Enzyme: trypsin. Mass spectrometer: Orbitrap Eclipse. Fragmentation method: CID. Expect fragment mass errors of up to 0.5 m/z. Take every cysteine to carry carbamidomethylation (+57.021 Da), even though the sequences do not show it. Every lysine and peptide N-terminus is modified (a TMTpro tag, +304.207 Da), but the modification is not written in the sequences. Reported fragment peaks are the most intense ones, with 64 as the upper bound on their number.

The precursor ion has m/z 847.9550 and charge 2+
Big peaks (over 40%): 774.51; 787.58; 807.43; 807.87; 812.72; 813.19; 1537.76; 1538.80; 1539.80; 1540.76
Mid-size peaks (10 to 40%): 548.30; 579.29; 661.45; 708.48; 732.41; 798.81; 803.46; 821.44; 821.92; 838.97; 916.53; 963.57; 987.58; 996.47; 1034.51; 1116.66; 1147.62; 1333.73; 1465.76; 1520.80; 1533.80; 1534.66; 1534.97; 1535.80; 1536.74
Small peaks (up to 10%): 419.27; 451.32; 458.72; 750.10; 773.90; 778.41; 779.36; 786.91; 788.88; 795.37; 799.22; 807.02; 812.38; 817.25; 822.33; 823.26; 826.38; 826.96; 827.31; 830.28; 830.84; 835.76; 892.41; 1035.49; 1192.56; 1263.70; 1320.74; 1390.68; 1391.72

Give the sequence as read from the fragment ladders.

The precursor appears at m/z 847.9550 with charge 2+; its neutral mass is 1693.895 Da.

y series, C-terminal residue first, counted from water plus a proton (19.018):
y? 579.29: +560.27 = a gap that fits K(+304.21) + Q (order open)
y? 708.48: +129.19 = E
y? 779.36: +70.88 = A
y? 892.41: +113.05 = L/I
y? 963.57: +71.16 = A
y? 1034.51: +70.94 = A
y? 1147.62: +113.11 = L/I
y? 1333.73: +186.11 = a gap that fits W, or A + D, or E + G, or S + V (order open)
End of the y ladder to MH+: 361.17 = G with the terminal +304.21

b series, N-terminal end first, starting from the mass of a proton (1.007):
b? 419.27: +418.26 = a gap consistent with N, or G + G, after taking off the terminal +304.21
b? 548.30: +129.03 = E
b? 661.45: +113.15 = L/I
b? 732.41: +70.96 = A
b? 803.46: +71.05 = A
b? 916.53: +113.07 = L/I
b? 987.58: +71.05 = A
b? 1116.66: +129.08 = E
b? 1263.70: +147.04 = F
b? 1320.74: +57.04 = G
b? 1391.72: +70.98 = A
b? 1520.80: +129.08 = E
From the end of the b ladder to the whole peptide (MH+, less water): 156.09 = R

b 419.27 plus y 1333.73 differs from the neutral mass plus two protons by 57.09 = G

For the matched peptide, GGELAALAEFGAER, the calculated mass is 1693.896 Da. The ladders do not distinguish L from I.

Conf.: very strong
Identified fragments: 419.27 is b(2) | 548.30 is b(3) | 579.29 is y(5) | 661.45 is b(4) | 708.48 is y(6) | 732.41 is b(5) | 779.36 is y(7) | 803.46 is b(6) | 838.97 is p-H2O^2 | 892.41 is y(8) | 916.53 is b(7) | 963.57 is y(9) | 987.58 is b(8) | 1034.51 is y(10) | 1035.49 is y(10) isotope | 1116.66 is b(9) | 1147.62 is y(11) | 1263.70 is b(10) | 1320.74 is b(11) | 1333.73 is y(13) | 1391.72 is b(12) | 1520.80 is b(13)